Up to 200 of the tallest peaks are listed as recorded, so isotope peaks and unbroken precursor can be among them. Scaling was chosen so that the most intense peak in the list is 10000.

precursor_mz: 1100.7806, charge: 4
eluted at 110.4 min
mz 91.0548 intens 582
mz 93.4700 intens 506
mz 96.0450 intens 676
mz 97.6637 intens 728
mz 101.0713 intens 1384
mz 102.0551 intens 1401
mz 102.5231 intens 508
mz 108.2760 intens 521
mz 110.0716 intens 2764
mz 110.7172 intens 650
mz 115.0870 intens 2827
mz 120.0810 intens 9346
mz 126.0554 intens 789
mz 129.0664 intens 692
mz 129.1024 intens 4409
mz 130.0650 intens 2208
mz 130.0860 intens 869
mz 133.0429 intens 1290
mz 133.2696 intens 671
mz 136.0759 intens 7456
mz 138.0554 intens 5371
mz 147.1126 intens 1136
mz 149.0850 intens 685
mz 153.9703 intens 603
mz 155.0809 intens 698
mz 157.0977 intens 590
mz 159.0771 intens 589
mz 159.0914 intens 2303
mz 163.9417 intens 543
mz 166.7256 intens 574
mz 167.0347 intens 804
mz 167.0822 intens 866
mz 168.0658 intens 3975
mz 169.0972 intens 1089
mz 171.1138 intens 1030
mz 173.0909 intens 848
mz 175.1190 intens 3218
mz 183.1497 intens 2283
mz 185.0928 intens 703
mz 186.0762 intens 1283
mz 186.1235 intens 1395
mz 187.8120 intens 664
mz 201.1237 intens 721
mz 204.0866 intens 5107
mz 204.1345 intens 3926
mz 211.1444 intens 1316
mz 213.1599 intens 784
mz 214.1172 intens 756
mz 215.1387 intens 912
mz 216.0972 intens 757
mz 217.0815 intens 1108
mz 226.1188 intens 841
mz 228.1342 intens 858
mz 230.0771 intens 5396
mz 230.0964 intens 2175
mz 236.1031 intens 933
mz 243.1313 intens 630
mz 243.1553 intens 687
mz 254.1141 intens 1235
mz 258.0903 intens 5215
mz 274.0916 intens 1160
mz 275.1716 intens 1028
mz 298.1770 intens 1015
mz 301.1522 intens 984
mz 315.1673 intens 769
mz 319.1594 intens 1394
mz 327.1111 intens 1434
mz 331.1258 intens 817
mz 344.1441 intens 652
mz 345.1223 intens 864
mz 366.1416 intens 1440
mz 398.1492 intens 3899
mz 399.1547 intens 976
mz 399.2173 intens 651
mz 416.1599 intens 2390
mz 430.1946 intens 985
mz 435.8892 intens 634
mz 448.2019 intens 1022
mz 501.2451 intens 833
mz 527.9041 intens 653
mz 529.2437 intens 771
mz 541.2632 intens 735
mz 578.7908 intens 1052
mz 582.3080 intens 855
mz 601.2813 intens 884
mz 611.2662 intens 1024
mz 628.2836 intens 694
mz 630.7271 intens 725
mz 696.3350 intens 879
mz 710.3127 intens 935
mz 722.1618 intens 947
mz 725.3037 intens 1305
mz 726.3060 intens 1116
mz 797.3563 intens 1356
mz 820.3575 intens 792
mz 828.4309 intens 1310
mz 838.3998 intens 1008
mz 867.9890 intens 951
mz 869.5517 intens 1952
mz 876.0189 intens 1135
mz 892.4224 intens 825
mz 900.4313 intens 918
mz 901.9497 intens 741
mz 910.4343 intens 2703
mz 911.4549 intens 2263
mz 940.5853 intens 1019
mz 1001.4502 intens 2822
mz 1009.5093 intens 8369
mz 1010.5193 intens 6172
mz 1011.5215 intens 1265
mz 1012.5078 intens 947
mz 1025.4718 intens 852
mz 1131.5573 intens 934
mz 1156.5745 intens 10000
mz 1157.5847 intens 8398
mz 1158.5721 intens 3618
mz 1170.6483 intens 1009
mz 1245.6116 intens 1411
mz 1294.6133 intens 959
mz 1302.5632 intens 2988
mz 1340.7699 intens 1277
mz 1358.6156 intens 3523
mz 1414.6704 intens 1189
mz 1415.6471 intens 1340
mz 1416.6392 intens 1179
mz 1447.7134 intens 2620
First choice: DNVPFHSLVFPC(cam)SALGAEDNYTLVSHLIATEYLNYEDGK picked at isotope +1
Confidence: 55%
Other contenders: DNVPFHSLVFPC(cam)SALGAEDN(deam)YTLVSHLIATEYLNYEDGK (prob. 30%)
From protein: Methionine--tRNA ligase, cytoplasmic (MARS1, P56192); Organism: Homo sapiens; Neutral mass: 4399.093 Da (M+1 peak)
Peaks accounted for under the best match: 101.0713 = internal GA-28, 102.0551 = immonium E, 110.0716 = immonium H, 120.0810 = immonium F, 129.0664 = internal GA, 129.1024 = y(1)-18, 130.0860 = y(1)-17, 133.0429 = immonium C(cam), 136.0759 = immonium Y, 147.1126 = y(1), 155.0809 = internal AT-18, 159.0771 = internal SA, 171.1138 = internal LG, 173.0909 = internal AT, 186.1235 = y(2)-18, 201.1237 = internal SL, 204.1345 = y(2), 213.1599 = internal LV, 214.1172 = internal NV, 215.1387 = internal TL, 228.1342 = internal LN, 230.0771 = b(2), 230.0964 = internal PC(cam)-28, 258.0903 = internal PC(cam), 301.1522 = a(3), 319.1594 = y(3), 327.1111 = internal PC(cam)S-18, 345.1223 = internal PC(cam)S, 416.1599 = internal PC(cam)SA, 430.1946 = y(4)-18, 448.2019 = y(4), 529.2437 = internal PC(cam)SAL, 578.7908 = b(10)^2, 611.2662 = y(5), 710.3127 = b(6), 725.3037 = y(6), 726.3060 = y(6) M+1, 797.3563 = b(7), 838.3998 = y(7), 892.4224 = b(8)-18, 910.4343 = b(8), 1001.4502 = y(8), 1009.5093 = b(9), 1010.5193 = b(9) M+1, 1011.5215 = b(9) M+2, 1156.5745 = b(10), 1157.5847 = b(10) M+1, 1302.5632 = y(11), 1358.6156 = b(25)-18^2, 1414.6704 = y(25)^2, 1415.6471 = y(12), 1416.6392 = y(12) M+1

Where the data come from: Organism of origin: Homo sapiens. The sample: material: exosomes. The sample was digested using trypsin. How were the ions fragmented? By HCD.